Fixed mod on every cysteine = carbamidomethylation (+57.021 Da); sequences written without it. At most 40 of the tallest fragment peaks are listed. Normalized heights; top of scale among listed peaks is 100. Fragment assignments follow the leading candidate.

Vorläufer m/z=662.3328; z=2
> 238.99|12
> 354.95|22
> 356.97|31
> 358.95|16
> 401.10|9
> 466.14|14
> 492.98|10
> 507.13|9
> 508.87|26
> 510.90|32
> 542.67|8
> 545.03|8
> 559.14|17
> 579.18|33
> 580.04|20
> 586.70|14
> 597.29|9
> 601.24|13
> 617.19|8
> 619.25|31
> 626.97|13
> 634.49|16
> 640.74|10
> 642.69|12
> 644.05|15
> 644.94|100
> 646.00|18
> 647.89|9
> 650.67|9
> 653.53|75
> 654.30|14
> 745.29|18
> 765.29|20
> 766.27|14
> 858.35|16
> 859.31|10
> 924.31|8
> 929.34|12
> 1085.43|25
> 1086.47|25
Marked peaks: {"238.99": "y2", "466.14": "y5", "579.18": "y6", "765.29": "y7", "401.10": "b4", "559.14": "b6", "745.29": "b7", "858.35": "b8", "929.34": "b9", "1085.43": "b11", "653.53": "parent-18^2+", "859.31": "b8 iso1"}
Assignment: SVDVGTWIAGVGY
Probability: 99%
Mass error: +0.3 ppm
Intensity explained: 33%
Bonds covered: 6 of 12
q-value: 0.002
From protein: Outer membrane protein X (ompX, P0A919)
Location: 157-169
Cleavage: one end was not made by the enzyme

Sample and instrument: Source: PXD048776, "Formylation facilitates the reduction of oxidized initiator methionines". In terms of species, the sample is from Escherichia coli. Recorded for this sample: method: C18 nanoLC, Orbitrap Fusion Lumos, positive mode, DDA CID. Proteolytic enzyme: trypsin. The method of fragmentation was CID. Fragment masses are of low resolution, good to about 0.5 m/z.